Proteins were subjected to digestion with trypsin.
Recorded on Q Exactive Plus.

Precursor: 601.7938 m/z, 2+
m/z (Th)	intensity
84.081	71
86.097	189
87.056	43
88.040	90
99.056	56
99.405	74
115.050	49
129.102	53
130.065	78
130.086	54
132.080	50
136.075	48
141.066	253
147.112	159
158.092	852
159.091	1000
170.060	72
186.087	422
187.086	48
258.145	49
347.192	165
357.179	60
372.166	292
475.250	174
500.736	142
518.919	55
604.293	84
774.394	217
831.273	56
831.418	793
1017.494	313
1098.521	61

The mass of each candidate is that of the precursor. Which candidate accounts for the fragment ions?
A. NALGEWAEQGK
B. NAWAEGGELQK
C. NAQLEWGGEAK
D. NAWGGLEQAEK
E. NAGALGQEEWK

Answer: D
The counts of b and y ions that match are 3 for A, 5 for B, 4 for C, 9 for D and 3 for E.

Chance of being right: 99%
Annotation: 84.08 (K-NH3 immonium), 86.10 (L/I immonium), 87.06 (a1), 115.05 (GG internal), 129.10 (y1-H2O), 130.09 (y1-NH3), 147.11 (y1), 158.09 (a2), 159.09 (W immonium), 186.09 (b2), 258.15 (y2-H2O), 347.19 (y3), 357.18 (GGLE internal), 372.17 (b3), 475.25 (y4), 500.74 (y9-NH3²⁺), 604.29 (y5), 774.39 (y7), 831.42 (y8), 1017.49 (y9)